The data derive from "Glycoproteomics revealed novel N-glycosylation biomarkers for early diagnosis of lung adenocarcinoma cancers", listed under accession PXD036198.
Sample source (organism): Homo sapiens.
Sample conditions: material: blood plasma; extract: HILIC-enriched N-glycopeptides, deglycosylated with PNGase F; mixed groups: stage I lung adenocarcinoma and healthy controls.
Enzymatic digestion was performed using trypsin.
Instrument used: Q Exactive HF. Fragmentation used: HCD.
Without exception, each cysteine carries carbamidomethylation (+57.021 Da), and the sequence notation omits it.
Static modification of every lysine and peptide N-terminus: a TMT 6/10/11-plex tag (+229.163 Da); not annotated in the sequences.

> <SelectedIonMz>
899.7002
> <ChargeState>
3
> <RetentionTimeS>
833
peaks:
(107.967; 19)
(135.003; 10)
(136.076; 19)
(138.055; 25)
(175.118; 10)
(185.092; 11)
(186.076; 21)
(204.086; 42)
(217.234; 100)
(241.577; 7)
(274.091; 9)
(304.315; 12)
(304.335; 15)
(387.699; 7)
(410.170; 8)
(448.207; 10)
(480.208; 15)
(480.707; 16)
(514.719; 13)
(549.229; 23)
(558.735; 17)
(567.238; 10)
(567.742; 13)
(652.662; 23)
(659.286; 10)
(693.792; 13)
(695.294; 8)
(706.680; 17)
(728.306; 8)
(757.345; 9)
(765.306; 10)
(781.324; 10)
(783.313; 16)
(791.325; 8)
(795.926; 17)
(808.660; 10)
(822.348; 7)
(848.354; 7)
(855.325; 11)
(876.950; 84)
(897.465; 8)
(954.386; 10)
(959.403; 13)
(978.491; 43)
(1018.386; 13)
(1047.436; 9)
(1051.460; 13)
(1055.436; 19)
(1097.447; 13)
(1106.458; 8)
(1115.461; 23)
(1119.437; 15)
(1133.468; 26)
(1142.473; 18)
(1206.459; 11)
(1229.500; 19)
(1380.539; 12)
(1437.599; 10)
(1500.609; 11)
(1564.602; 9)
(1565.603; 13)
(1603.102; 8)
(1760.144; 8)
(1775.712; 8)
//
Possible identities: {"QHM[Oxidation]DSDSSPSSSSTYCNQM[Oxidation]MR": 0.55, "QHM[Oxidation]DSDSSPSSSSTYCNQMM[Oxidation]R": 0.40}
Protein: Ribonuclease pancreatic (RNASE1, P07998) | Protein positions: 39-59 | Species: Homo sapiens | Measured neutral mass: 2696.079 Da
Interpreted peaks under the best match: 1133.47 b8 | 1115.46 b8-H2O | 1055.44 y8-CH4SO | 136.08 immonium Y | 1229.50 y10-CH4SO | 1142.47 y9-CH4SO | 558.74 b8-NH3(2+) | 480.71 b6(2+)+i | 480.21 b6(2+) | 1119.44 y8 | 693.79 b11-H2O(2+) | 567.74 b8(2+)+i | 959.40 b6 | 1018.39 y7 | 514.72 b7-H2O(2+) | 1565.60 y13+i | 1380.54 y11 | 1206.46 y9 | 855.33 y6 | 1500.61 y13-CH4SO | 659.29 b10(2+) | 954.39 y7-CH4SO | 175.12 y1 | 567.24 b8(2+) | 781.32 b13-NH3(2+) | 757.35 b4 | 1564.60 y13 | 695.29 y5 | 791.33 y6-CH4SO